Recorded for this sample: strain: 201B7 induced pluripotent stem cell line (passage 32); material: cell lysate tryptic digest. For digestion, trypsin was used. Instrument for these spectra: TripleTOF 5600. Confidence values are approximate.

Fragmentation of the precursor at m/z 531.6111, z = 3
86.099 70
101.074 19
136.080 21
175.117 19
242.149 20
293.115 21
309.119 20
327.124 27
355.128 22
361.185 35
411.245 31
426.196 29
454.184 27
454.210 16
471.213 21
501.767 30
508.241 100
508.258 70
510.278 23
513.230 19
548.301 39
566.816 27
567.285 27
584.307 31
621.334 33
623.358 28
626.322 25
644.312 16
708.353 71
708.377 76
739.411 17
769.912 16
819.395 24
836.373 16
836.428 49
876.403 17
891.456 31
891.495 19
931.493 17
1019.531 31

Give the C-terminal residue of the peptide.
It is arginine (R).

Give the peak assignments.
y1 = 175.117, y3 = 361.185, y4 = 508.258, y5 = 621.334, y6 = 708.377, y7 = 836.428, b6 = 644.312, y7-NH3 = 819.395, y8-H2O = 931.493, b3-H2O = 327.124, b4-H2O = 426.196, b5-H2O = 513.230, b6-H2O = 626.322, b7-H2O = 739.411, internal LQ = 242.149, L/I immonium = 86.099

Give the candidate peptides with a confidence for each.
ESQVSILQSLFGER [99%]

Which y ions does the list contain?
y1, y3, y4, y5, y6 and y7.